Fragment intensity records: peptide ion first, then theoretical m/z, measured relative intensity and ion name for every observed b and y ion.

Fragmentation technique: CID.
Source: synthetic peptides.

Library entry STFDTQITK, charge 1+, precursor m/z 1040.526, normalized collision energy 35
(336.155 1) [b3+]
(361.245 15) [y3+]
(451.182 17) [b4+]
(489.303 15) [y4+]
(552.230 26) [b5+]
(590.351 100) [y5+]
(680.289 37) [b6+]
(705.378 18) [y6+]
(793.373 49) [b7+]
(852.446 26) [y7+]
(894.420 19) [b8+]
(953.494 2) [y8+]

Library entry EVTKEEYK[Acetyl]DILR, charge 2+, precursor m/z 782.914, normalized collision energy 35
(288.203 6) [y2+]
(330.166 2) [b3+]
(358.677 2) [b6++]
(401.287 33) [y3+]
(440.208 3) [b7++]
(458.261 4) [b4+]
(516.314 21) [y4+]
(587.304 9) [b5+]
(618.335 22) [y9++]
(668.859 99) [y10++]
(686.420 23) [y5+]
(716.346 10) [b6+]
(718.393 9) [y11++]
(849.483 45) [y6+]
(879.409 4) [b7+]
(978.525 65) [y7+]
(1049.515 7) [b8+]
(1107.568 100) [y8+]
(1164.542 18) [b9+]
(1235.663 10) [y9+]
(1277.626 3) [b10+]
(1336.711 8) [y10+]
(1390.710 6) [b11+]

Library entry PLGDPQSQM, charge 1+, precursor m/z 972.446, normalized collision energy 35
(365.149 4) [y3+]
(383.193 12) [b4+]
(493.208 3) [y4+]
(590.260 100) [y5+]
(608.304 11) [b6+]
(695.336 13) [b7+]
(705.287 4) [y6+]
(762.309 5) [y7+]
(823.394 52) [b8+]
(875.393 3) [y8+]

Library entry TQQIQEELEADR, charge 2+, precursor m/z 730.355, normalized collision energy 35
(230.114 16) [b2+]
(290.146 14) [y2+]
(358.172 27) [b3+]
(361.183 35) [y3+]
(471.256 33) [b4+]
(490.226 51) [y4+]
(495.230 1) [y8++]
(599.315 14) [b5+]
(603.310 36) [y5+]
(615.802 26) [y10++]
(679.831 5) [y11++]
(857.400 15) [b7+]
(861.395 57) [y7+]
(970.484 21) [b8+]
(989.453 100) [y8+]
(1099.527 25) [b9+]
(1102.537 58) [y9+]
(1170.564 14) [b10+]
(1230.596 78) [y10+]
(1285.591 11) [b11+]

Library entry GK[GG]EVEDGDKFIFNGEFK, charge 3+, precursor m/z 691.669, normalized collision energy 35
(294.181 17) [y2+]
(297.648 1) [y5++]
(300.167 15) [b2+]
(329.164 1) [b5++]
(371.182 2) [y6++]
(386.677 1) [b6++]
(415.188 2) [b7++]
(423.224 1) [y3+]
(427.724 3) [y7++]
(429.209 20) [b3+]
(472.701 3) [b8++]
(480.245 6) [y4+]
(501.258 4) [y8++]
(528.278 17) [b4+]
(536.749 6) [b9++]
(565.306 12) [y9++]
(594.288 16) [y5+]
(610.283 32) [b10++]
(622.819 5) [y10++]
(651.330 46) [y11++]
(657.320 19) [b5+]
(666.825 40) [b11++]
(708.843 31) [y12++]
(740.359 6) [b12++]
(741.357 67) [y6+]
(772.347 17) [b6+]
(773.365 47) [y13++]
(797.381 5) [b13++]
(822.899 56) [y14++]
(825.892 5) [b14++]
(829.369 7) [b7+]
(854.441 40) [y7+]
(887.420 100) [y15++]
(890.413 28) [b15++]
(944.396 12) [b8+]
(963.947 4) [b16++]
(1001.509 24) [y8+]
(1008.489 3) [y16++]
(1072.491 10) [b9+]
(1129.604 2) [y9+]
(1219.559 2) [b10+]
(1301.652 2) [y11+]